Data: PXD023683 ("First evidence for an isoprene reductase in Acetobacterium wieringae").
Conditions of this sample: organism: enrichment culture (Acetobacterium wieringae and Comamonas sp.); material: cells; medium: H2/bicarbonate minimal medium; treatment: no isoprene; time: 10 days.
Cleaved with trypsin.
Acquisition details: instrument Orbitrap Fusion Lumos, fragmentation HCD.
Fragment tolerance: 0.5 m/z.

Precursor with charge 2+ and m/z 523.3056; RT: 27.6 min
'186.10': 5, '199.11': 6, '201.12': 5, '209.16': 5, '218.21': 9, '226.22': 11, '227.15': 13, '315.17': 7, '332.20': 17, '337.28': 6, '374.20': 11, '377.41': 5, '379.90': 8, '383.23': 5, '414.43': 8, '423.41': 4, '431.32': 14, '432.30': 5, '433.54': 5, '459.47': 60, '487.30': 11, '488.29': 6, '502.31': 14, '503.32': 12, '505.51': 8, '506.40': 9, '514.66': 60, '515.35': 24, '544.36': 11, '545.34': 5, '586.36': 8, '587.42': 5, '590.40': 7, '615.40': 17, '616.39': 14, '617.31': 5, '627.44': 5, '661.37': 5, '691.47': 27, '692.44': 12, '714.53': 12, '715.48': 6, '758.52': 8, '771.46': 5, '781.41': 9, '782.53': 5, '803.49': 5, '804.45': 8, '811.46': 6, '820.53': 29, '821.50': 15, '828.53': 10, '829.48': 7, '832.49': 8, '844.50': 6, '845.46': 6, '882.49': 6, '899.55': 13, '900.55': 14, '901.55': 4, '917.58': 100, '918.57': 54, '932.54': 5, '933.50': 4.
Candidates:
1. KPEFLVNAK, high
Modifications: none; Chemical formula: C49H80N12O13; Calculated monoisotopic mass: 1044.5968 Da; Share of listed intensity explained: 69%; Observed mass: 1044.597 Da
Fragment ions: y2-NH3 201.12, b2-NH3 209.16, y2 218.21, b2 226.22, y3-NH3 315.17, y3 332.20, b3-H2O 337.28, y4 431.32, y4 isotope 432.30, y8(2+) 459.47, b4 502.31, precursor-H2O(2+) 514.66, y5 544.36, y5 isotope 545.34, b5 615.40, y6 691.47, y6 isotope 692.44, b6 714.53, b6 isotope 715.48, y7-NH3 803.49, b7-NH3 811.46, y7 820.53, y7 isotope 821.50, b7 828.53, b7 isotope 829.48, b8-NH3 882.49, b8 899.55, y8-NH3 900.55, y8-NH3 isotope 901.55, y8 917.58, y8 isotope 918.57